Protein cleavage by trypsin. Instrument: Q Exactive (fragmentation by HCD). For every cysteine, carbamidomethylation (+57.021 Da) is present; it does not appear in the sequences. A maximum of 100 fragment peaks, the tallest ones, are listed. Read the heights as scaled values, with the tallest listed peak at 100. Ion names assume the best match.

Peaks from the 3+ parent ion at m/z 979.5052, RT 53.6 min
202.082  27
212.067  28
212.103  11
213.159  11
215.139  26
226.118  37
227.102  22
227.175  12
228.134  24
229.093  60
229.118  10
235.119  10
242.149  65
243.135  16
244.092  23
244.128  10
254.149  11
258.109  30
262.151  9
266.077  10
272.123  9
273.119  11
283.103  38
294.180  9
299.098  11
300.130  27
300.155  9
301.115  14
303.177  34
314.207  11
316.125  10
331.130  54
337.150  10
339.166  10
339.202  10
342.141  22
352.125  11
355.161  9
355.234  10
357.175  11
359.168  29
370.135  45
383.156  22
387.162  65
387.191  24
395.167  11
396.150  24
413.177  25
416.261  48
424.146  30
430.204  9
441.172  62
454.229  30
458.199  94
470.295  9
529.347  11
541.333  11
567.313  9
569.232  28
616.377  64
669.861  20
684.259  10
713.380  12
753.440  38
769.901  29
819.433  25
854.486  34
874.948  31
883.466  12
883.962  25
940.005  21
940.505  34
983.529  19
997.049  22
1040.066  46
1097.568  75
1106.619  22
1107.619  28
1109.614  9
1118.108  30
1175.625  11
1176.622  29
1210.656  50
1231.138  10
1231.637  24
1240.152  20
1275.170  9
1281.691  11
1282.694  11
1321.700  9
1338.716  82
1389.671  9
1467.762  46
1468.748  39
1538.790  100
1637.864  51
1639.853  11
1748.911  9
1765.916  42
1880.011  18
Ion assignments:
mz,ion
226.118,internal-GVS-H2O
227.175,internal-LI
228.134,internal-QV
242.149,internal-IQ
244.092,internal-QD
244.128,internal-GVS
258.109,internal-AEG
272.123,internal-DGV
300.155,internal-VAE
301.115,internal-DNA
303.177,y2+
314.207,internal-SLI
339.166,internal-LNE-H2O
355.234,internal-LIQ
357.175,internal-LNE
370.135,b4-H2O+
416.261,y3+
441.172,b5-H2O+
529.347,y4+
569.232,b6-H2O+
616.377,y5+
669.861,y12++
684.259,b7-H2O+
753.440,y6+
769.901,y14++
819.433,y15++
854.486,y7+
874.948,y16-NH3++
883.466,y16++
883.962,y16++ M+1
940.005,y17++
940.505,y17++ M+1
983.529,y8+
1040.066,y19++
1097.568,y9+
1118.108,y21++
1175.625,y22++
1210.656,y10+
1231.138,y23-NH3++
1231.637,y23-NH3++ M+1
1275.170,y24++
1281.691,y11+
1282.694,y11+ M+1
1321.700,y12-NH3+
1338.716,y12+
1467.762,y13+
1468.748,prec++
1538.790,y14+
1637.864,y15+
1748.911,y16-NH3+
1765.916,y16+
Possible sequences:
1. ASDNAQDGVSLIQVAEGALNETHSILQR | 90%
Modified residues: none; Calculated mass: 2935.4635 Da; Precursor error: +10.3 ppm; Cleavages seen: 20 of 27; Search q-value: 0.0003